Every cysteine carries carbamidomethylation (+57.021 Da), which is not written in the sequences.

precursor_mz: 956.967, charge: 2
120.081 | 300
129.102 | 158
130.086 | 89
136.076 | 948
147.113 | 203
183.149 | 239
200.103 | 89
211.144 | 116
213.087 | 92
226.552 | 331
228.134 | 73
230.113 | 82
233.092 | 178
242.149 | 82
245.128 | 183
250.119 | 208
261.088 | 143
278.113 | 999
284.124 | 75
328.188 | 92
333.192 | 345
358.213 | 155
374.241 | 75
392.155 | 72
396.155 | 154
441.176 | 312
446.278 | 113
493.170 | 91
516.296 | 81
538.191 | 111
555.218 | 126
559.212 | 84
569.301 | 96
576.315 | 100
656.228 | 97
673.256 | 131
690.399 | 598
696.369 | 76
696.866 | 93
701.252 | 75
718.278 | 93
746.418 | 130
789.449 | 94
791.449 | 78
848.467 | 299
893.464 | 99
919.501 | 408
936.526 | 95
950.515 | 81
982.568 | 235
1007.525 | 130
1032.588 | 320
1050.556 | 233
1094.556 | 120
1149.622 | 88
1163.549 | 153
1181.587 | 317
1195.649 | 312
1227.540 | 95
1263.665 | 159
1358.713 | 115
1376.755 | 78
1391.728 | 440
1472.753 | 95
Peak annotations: 147.113 (y1+), 333.192 (y2+), 446.278 (y3+), 690.399 (y5+), 791.449 (y6+), 848.467 (y7+), 919.501 (y8+), 1032.588 (y9+), 1195.649 (y10+), 1358.713 (y11+), 1472.753 (y12+), 278.113 (b2+), 441.176 (b3+), 555.218 (b4+), 718.278 (b5+), 129.102 (y1-H2O+), 130.086 (y1-NH3+), 576.315 (y4-NH3+), 261.088 (b2-NH3+), 538.191 (b4-NH3+), 701.252 (b5-NH3+), 250.119 (a2+), 230.113 (int(AGT)), 242.149 (int(LAG)), 245.128 (int(PF)), 358.213 (int(PFI)), 392.155 (int(NYN)), 120.081 (immonium F), 136.076 (immonium Y)
Top hit: YNYNYYLAGTPFIWK
Est. probability: 0.99
Modifications: none; Calculated mass: 1911.9196 Da; Matched intensity: 60%; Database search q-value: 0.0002; Protein match: RND superfamily exporter (Ferpe_0484, H9UAS9)
Looks chimeric with: QASFVGFGVSPDATQLNVNFNSTLQVK [z=3] - 200.103 (b2+), 374.241 (y3+), 789.449 (y7+), 1050.556 (y9+), 1149.622 (y10+), 1263.665 (y11+), 1376.755 (y12+)

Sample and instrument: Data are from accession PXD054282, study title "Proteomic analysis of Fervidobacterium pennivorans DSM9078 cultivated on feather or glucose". Biological source: Fervidobacterium pennivorans DSM 9078. The sample: strain: DSM 9078; genome: CP003260. enzyme=trypsin. Instrument for these spectra: Orbitrap Exploris 480.